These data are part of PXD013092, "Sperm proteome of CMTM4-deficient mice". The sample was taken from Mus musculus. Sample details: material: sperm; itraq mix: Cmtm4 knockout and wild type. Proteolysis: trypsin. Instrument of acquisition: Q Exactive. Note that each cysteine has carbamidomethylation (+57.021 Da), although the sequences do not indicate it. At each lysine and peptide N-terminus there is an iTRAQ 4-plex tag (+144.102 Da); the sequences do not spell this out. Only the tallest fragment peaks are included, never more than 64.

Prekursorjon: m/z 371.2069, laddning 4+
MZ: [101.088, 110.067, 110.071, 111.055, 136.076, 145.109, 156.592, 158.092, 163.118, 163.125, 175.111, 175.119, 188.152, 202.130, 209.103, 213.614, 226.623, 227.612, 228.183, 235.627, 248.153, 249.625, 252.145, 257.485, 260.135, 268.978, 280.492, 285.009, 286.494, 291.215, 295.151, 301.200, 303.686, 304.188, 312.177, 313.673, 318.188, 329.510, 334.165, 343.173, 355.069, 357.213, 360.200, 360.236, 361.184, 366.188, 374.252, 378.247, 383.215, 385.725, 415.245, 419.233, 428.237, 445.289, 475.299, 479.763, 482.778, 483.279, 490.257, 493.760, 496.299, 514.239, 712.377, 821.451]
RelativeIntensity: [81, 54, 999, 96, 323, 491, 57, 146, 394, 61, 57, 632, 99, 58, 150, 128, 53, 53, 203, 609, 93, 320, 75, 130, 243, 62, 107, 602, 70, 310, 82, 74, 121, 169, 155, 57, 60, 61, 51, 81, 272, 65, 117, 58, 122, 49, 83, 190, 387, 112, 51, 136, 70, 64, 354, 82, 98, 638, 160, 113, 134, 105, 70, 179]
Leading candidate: DTHKSEIAHR, secure
Elemental formula: C57[13C]6H104N20[15N]2O19
Monoisotopic mass: 1480.7990 Da
Precursor mass error: -0.3 ppm
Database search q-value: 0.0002
Protein: Albumin (ALB, P02769)
Organism: Bos taurus
Measured neutral mass: 1480.798 Da
Explained peaks:
H immonium 110.071
tag ion 145.109
y2++ 156.592
y1-NH3 158.092
y1 175.119
b3++ 249.625
b4+++ 257.485
b1 260.135
b5+++ 286.494
y2-NH3 295.151
y2 312.177
b6+++ 329.510
b2-H2O 343.173
b2 361.184
y3-NH3 366.188
y3 383.215
b4++ 385.725
b6++ 493.760
y4 496.299
y6 712.377